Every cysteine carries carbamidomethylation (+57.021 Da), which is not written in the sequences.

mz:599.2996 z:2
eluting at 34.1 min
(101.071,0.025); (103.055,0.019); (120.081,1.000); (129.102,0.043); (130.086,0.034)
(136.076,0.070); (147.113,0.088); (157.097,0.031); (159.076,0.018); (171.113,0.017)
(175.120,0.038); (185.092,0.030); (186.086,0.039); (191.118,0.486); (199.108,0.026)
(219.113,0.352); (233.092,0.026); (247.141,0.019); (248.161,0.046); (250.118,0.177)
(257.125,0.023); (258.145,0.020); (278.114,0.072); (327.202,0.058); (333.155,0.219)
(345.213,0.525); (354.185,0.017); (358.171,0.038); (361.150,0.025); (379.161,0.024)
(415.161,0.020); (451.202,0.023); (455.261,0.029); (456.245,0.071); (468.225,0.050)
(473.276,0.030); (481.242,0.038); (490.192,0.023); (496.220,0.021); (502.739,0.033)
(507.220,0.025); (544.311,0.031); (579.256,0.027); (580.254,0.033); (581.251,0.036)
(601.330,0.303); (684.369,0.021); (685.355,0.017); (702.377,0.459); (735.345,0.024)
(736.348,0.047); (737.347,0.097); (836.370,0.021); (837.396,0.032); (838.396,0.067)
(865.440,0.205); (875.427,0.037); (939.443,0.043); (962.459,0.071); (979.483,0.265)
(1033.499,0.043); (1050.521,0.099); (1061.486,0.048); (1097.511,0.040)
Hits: {"FANYTGAQPTK": 0.99}
Monoisotopic mass: 1196.5826 Da
Intensity explained: 86%
Neutral mass: 1196.585 Da
Fragment matches: y1 +K = 147.113, y2 +T = 248.161, y3 +P = 345.213, y4 +Q = 473.276, y5 +A = 544.311, y6 +G = 601.330, y7 +T = 702.377, y8 +Y = 865.440, y9 +N = 979.483, y10 +A = 1050.521, b2 +FA = 219.113, b3 +N = 333.155, b4 +Y = 496.220, y1-H2O = 129.102, y1-NH3 = 130.086, y3-H2O = 327.202, y4-H2O = 455.261, y4-NH3 = 456.245, y7-H2O = 684.369, y7-NH3 = 685.355, y9-NH3 = 962.459, y9-H2O(2+) = 481.242, y10-NH3 = 1033.499, b5-H2O = 579.256, a2 = 191.118, a4 = 468.225, int(TG) = 159.076, int(PT-CO) = 171.113, int(AN) = 186.086, int(PT) = 199.108, int(NY-CO) = 250.118, int(GAQ) = 257.125, int(NY) = 278.114, int(TGAQ) = 358.171, int(NYT-H2O) = 361.150, int(NYT) = 379.161, immonium Q = 101.071, immonium F = 120.081, immonium Y = 136.076

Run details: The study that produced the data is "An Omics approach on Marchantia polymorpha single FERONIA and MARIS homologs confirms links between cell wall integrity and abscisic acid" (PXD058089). Origin (species): Marchantia polymorpha. The sample: run type: fraction series; material: thallus with rhizoids; pooled conditions: Tak-1, Tak-2, Mpfer-1, Mpmri-1; extract: strong cation exchange fractionation; fraction: SCX fraction 5. The peptides result from digestion with trypsin. Instrument: Q Exactive Plus; fragmentation: HCD.